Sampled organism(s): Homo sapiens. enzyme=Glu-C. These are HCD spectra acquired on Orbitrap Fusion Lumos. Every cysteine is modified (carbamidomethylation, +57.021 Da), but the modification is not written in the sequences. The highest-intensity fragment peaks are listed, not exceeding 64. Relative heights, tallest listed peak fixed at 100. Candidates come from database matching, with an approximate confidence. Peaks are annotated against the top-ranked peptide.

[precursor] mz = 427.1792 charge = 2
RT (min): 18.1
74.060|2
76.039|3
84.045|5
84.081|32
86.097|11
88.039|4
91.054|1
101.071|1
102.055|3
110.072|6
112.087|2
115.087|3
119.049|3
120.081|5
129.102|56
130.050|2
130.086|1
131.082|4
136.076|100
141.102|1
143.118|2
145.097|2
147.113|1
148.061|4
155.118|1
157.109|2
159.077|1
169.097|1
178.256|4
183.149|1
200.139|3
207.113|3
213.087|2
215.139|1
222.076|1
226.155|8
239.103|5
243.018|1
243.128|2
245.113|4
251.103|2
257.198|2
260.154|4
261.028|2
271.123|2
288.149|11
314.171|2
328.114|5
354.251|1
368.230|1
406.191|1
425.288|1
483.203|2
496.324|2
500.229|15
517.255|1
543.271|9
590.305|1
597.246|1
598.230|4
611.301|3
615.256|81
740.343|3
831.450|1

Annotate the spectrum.
76.039 is y1+ +G, 239.103 is y2+ +Y, 288.149 is b2+ +RM, 500.229 is b4+ +PD, 615.256 is b5+ +D, 271.123 is b2-NH3+, 483.203 is b4-NH3+, 597.246 is b5-H2O+, 598.230 is b5-NH3+, 260.154 is a2+, 213.087 is internal-PD, 328.114 is internal-PDD, 88.039 is Imm-D, 112.087 is Imm-R-NH3, 136.076 is Imm-Y

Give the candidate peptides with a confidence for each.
{"RMPDDYG": "secure, 98%"}

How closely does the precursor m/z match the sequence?
The calculated value is m/z 427.1791, and the resulting error is +0.3 ppm.

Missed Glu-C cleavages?
No site was missed.